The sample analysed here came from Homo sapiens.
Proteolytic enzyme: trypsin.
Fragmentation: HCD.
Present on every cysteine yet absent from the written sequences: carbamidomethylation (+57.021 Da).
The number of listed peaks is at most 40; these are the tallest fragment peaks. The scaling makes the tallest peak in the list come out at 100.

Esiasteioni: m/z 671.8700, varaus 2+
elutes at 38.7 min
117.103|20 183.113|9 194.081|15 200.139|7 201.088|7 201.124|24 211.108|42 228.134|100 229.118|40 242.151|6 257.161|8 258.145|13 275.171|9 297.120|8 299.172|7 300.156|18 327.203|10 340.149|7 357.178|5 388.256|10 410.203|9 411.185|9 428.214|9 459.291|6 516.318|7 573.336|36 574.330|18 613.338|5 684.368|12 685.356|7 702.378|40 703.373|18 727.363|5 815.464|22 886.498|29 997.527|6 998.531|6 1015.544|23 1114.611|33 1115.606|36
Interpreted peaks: y2 +QK 275.17, y3 +L 388.26, y4 +A 459.29, y5 +G 516.32, y6 +G 573.34, y7 +E 702.38, y8 +I 815.46, y9 +A 886.50, y10 +E 1015.54, y11 +V 1114.61, b2 +VQ 228.13, b3 +V 327.20, y2-H2O 257.16, y2-NH3 258.15, y7-H2O 684.37, y7-NH3 685.36, y10-H2O 997.53, b2-NH3 211.11, a2 200.14, int EA 201.09, int VE-CO 201.12, int VE 229.12, int LQ 242.15, int GGAL 299.17, int VEA 300.16, int QVE 357.18, int QVEA 428.21, y10-H2O iso1 998.53, y11 iso1 1115.61
Ranked matches:
1. VQVEAIEGGALQK with an M+1 precursor: high, 90%
Modifications: none
Molecular formula: C58H100N16O20
Calculated mass: 1340.7300 Da
Bonds covered: 10 of 12
From protein: Nucleotide exchange factor SIL1 (SIL1, Q9H173)
Taxon: Homo sapiens
Stretches of unproven order: V1-Q2, Q12-K13